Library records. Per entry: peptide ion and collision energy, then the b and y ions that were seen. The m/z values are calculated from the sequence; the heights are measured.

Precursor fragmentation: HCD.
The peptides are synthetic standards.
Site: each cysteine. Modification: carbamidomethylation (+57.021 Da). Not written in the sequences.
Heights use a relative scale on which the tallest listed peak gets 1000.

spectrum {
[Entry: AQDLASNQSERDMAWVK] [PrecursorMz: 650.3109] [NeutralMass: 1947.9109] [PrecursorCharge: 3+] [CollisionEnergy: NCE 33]
#mass/charge;int;annotation
147.113;420;y1
200.103;620;b2
246.181;390;y2
315.130;480;b3
428.214;20;b4
432.261;190;y3
503.298;80;y4
561.274;20;y9 2+
625.303;20;y10 2+
634.338;110;y5
682.325;140;y11 2+
725.841;470;y12 2+
749.365;20;y6
761.359;610;y13 2+
817.901;400;y14 2+
875.415;1000;y15 2+
905.466;50;y7
1121.541;60;y9
1249.599;30;y10
1363.642;30;y11
}

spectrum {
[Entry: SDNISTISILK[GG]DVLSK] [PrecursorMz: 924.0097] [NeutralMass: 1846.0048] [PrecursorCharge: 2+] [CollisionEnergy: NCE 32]
#mass/charge;int;annotation
147.113;80;y1
203.066;130;b2
234.145;180;y2
317.109;710;b3
347.229;130;y3
430.193;270;b4
446.297;130;y4
517.225;90;b5
561.324;250;y5
618.273;100;b6
709.417;60;y12 2+
803.462;300;y6
916.546;410;y7
1029.630;240;y8
1116.662;1000;y9
1229.746;390;y10
1330.794;340;y11
1417.826;800;y12
}

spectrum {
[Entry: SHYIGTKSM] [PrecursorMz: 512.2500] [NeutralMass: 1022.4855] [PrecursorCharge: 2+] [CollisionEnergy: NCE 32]
#mass/charge;int;annotation
150.058;120;y1
225.098;1000;b2
237.090;190;y2
365.185;100;y3
388.162;480;b3
394.208;30;b7 2+
437.725;60;b8 2+
466.233;30;y4
468.734;70;y8 2+
501.246;80;b4
523.254;150;y5
558.267;60;b5
636.339;140;y6
659.315;70;b6
787.410;30;b7
799.402;240;y7
}

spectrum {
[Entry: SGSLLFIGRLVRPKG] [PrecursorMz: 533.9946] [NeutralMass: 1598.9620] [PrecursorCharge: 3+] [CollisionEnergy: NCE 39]
#mass/charge;int;annotation
145.061;240;b2
204.134;30;y2
232.093;210;b3
301.187;70;y3
345.177;20;b4
413.275;10;y7 2+
441.785;80;y8 2+
457.288;30;y4
498.327;150;y9 2+
556.357;40;y5
571.861;770;y10 2+
628.404;1000;y11 2+
669.441;60;y6
684.946;350;y12 2+
728.462;310;y13 2+
756.972;220;y14 2+
882.563;10;y8
}